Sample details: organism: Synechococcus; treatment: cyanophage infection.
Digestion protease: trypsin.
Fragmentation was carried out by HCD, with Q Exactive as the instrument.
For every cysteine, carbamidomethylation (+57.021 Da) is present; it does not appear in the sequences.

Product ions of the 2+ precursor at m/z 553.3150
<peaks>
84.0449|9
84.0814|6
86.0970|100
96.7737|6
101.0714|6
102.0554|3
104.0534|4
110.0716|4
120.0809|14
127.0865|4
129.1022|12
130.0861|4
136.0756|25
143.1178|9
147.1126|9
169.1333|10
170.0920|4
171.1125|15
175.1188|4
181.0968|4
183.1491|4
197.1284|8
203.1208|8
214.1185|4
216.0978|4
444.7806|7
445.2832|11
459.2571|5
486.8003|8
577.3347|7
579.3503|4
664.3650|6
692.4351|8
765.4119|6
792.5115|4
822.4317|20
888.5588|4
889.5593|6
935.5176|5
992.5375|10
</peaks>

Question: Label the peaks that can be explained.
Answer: 147.11 y1; 577.33 y5; 664.37 y6; 765.41 y7; 822.43 y8; 935.52 y9; 992.54 y10; 171.11 b2; 129.10 y1-H2O; 130.09 y1-NH3; 459.26 y9-H2O++; 143.12 a2; 84.08 imm(K-NH3); 86.10 imm(L/I); 120.08 imm(F)

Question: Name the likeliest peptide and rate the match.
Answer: LGLGTSPFSVK [99%]

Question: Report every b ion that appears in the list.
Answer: b2.

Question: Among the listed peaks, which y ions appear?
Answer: y1, y5, y6, y7, y8, y9 and y10.

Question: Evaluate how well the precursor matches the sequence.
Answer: Against the calculated m/z of 553.3162, the error is -2.2 ppm.

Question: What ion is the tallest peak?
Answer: It is imm(L/I) at m/z 86.0970: the immonium ion of leucine or isoleucine.